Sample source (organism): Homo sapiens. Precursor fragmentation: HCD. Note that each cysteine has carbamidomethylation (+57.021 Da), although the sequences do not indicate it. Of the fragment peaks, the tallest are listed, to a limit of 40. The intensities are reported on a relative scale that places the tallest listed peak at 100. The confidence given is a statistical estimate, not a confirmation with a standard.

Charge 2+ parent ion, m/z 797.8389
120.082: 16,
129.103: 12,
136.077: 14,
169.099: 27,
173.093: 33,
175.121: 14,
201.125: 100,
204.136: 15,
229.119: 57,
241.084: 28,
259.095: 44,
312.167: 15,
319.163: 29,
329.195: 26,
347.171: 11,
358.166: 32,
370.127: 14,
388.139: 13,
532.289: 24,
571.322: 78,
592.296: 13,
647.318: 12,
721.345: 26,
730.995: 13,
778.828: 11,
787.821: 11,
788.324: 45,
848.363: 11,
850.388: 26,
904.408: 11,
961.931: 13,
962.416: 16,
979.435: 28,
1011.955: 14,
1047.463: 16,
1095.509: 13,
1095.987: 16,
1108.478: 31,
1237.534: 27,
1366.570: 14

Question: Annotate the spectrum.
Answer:
m/z 129.103: y1-H2O+
m/z 201.125: a2+
m/z 204.136: y2+
m/z 229.119: b2+
m/z 319.163: y3+
m/z 358.166: b3+
m/z 370.127: int. EEE-H2O
m/z 388.139: int. EEE
m/z 592.296: y6+
m/z 721.345: y7+
m/z 850.388: y8+
m/z 962.416: y9-NH3+
m/z 979.435: y9+
m/z 1108.478: y10+
m/z 1237.534: y11+
m/z 1366.570: y12+

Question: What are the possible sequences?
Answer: DLEEEEEESSVDGK
Match confidence: very high

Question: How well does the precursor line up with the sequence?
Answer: Expected m/z 797.8338; deviation +6.4 ppm.